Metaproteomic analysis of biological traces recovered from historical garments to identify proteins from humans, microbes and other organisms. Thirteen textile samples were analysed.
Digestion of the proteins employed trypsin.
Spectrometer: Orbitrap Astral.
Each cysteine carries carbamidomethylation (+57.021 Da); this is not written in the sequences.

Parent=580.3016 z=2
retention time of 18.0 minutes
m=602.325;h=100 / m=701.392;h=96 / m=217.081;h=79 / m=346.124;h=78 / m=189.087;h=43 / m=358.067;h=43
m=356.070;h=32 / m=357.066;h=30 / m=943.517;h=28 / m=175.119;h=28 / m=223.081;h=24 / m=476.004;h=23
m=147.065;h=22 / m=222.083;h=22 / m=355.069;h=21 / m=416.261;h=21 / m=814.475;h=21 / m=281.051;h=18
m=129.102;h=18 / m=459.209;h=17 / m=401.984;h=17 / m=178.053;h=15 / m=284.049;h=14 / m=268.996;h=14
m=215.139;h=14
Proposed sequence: SEEIVGEAVAR - almost certain, 99%
PTMs: none
Chemical formula: C48H82N14O19
Calculated monoisotopic mass: 1158.5881 Da
Mass error: +0.5 ppm
Share of listed intensity explained: 61%
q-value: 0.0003
Neutral mass: 1158.589 Da
What each peak is: {"y1": 175.119, "a2": 189.087, "b2": 217.081, "b3": 346.124, "y4": 416.261, "b4": 459.209, "y6": 602.325, "y7": 701.392, "y8": 814.475, "y9": 943.517}